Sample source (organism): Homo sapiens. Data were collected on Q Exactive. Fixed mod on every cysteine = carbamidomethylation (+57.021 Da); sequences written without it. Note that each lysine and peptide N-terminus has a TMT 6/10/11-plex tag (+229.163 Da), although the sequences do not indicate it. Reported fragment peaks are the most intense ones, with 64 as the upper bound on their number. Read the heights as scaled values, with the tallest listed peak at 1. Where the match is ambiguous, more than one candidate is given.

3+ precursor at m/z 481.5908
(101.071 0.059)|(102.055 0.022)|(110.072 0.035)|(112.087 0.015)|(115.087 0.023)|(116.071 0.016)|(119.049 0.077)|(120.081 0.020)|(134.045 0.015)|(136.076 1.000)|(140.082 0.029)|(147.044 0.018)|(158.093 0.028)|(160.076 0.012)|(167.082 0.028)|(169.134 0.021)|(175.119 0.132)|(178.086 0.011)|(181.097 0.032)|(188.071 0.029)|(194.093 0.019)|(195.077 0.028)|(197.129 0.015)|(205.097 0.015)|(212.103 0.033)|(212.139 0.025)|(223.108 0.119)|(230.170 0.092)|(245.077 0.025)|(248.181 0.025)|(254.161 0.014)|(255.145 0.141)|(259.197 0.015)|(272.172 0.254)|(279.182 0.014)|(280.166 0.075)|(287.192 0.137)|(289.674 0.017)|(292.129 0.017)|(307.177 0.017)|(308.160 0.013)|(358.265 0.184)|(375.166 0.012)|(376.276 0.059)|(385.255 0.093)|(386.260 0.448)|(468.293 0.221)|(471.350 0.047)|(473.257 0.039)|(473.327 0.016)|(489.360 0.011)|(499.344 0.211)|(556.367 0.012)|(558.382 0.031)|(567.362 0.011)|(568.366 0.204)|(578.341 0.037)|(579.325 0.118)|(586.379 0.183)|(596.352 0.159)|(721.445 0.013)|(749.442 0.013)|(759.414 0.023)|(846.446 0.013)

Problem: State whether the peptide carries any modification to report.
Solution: Yes. To report: phosphorylation on T7.

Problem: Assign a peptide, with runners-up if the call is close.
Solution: GVISYQT[Phospho]LPR
Estimated confidence: confident
Competing matches: none found

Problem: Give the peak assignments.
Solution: Imm-Q at 101.071; Imm-R-NH3 at 112.087; Imm-Y at 136.076; y1-NH3 at 158.093; y1 at 175.119; intact tag at 230.170; y2-H2O at 254.161; y2-NH3 at 255.145; a1 at 259.197; y2 at 272.172; b1 at 287.192; internal YQ at 292.129; a2 at 358.265; y3 at 385.255; b2 at 386.260; y4-H3PO4 at 468.293; a3 at 471.350; b3 at 499.344; a4 at 558.382; b4-H2O at 568.366; b4 at 586.379; y5-H3PO4 at 596.352; a5 at 721.445; b5 at 749.442; y6-H3PO4 at 759.414; y7-H3PO4 at 846.446

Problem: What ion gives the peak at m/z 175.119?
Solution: The identity of the m/z 175.119 peak is y1: the last residue (R), charge 1+.

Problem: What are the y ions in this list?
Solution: y1, y2 and y3.

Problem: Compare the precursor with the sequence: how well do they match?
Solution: The computed m/z is 481.5917; the error is therefore -1.9 ppm.